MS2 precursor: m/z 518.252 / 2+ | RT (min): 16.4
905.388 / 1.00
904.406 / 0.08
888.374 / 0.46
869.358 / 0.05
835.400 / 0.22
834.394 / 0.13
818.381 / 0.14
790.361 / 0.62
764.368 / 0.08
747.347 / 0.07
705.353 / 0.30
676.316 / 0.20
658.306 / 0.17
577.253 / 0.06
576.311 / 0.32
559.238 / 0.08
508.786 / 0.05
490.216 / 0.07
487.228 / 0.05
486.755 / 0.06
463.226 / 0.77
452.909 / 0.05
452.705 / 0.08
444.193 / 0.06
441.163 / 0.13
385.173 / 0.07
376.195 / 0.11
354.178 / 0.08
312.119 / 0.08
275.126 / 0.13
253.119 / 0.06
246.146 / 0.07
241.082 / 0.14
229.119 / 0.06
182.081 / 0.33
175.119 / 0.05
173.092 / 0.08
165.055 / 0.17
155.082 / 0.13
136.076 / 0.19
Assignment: HHQSSVNNI
Posterior probability: 99%
Mods: none
Chemical formula: C42H66N16O15
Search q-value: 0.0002
Peaks accounted for:
* 246.15 = y2+ +NI
* 275.13 = b2+ +HH
* 490.22 = b4+ +QS
* 577.25 = b5+ +S
* 676.32 = b6+ +V
* 790.36 = b7+ +N
* 904.41 = b8+ +N
* 452.71 = b8++
* 229.12 = y2-NH3+
* 385.17 = b3-H2O+
* 559.24 = b5-H2O+
* 658.31 = b6-H2O+
* 444.19 = b8-NH3++

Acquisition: The sample material stems from Homo sapiens. Prep note: protease digestion skipped. Tandem mass spectra were obtained on Orbitrap Ascend.